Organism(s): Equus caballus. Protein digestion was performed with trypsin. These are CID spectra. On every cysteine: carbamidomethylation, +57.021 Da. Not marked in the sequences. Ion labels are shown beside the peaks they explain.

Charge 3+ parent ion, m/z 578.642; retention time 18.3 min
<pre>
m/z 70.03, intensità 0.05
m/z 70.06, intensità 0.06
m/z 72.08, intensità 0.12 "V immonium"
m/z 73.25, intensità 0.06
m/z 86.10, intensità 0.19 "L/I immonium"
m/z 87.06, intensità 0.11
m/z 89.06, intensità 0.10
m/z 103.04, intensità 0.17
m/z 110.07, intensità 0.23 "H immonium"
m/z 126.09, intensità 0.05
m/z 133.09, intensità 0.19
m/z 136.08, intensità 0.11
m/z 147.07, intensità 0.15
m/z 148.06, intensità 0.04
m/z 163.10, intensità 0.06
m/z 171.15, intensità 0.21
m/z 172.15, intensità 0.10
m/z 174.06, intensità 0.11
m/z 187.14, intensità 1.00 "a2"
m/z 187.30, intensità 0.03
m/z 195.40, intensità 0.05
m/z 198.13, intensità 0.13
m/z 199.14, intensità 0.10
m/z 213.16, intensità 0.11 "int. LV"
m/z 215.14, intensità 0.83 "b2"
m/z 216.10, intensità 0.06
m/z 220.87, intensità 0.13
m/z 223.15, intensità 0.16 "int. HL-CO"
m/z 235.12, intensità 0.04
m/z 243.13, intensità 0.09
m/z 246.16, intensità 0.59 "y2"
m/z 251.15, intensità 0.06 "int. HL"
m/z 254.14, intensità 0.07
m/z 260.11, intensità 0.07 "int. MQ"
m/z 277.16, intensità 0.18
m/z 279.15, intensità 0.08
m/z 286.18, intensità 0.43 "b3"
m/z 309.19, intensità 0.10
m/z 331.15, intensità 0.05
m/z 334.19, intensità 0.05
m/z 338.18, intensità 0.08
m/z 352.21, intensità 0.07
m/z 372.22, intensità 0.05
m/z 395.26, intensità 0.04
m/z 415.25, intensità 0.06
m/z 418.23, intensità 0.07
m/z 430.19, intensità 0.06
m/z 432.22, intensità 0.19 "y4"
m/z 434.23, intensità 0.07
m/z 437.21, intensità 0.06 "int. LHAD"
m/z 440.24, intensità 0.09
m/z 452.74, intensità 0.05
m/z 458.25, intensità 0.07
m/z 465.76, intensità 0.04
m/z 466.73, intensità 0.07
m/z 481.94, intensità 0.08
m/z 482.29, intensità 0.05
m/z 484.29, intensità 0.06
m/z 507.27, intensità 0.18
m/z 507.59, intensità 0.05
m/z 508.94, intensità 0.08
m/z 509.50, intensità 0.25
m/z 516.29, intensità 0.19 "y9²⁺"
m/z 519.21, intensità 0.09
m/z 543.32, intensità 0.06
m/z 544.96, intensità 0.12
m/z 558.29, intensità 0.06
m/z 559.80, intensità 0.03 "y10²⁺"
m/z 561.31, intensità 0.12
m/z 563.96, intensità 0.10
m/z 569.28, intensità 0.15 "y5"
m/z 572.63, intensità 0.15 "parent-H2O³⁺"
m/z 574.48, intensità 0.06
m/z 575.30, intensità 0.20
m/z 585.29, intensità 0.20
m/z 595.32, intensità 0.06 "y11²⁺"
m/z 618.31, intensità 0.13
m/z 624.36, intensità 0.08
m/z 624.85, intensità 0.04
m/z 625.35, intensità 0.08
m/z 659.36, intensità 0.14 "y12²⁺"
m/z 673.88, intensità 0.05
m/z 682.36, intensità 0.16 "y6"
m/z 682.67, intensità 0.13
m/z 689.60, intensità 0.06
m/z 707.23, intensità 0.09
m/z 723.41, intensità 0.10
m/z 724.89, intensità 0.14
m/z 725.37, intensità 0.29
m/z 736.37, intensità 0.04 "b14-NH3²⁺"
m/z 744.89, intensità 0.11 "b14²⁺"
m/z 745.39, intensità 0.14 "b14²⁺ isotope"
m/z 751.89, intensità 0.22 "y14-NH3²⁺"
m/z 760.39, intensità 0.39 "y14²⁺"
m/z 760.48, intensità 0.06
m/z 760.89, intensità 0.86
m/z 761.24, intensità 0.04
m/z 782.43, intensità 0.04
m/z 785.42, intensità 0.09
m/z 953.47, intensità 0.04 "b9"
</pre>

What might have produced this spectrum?
TLAMQASHLVLHADAR - 99%

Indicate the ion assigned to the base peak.
At m/z 187.14: a2, corresponding to the first 2 residues (TL), charge 1+, minus CO.

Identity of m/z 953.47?
m/z 953.47 is due to b9, that is, the first 9 residues (TLAMQASHL), charge 1+.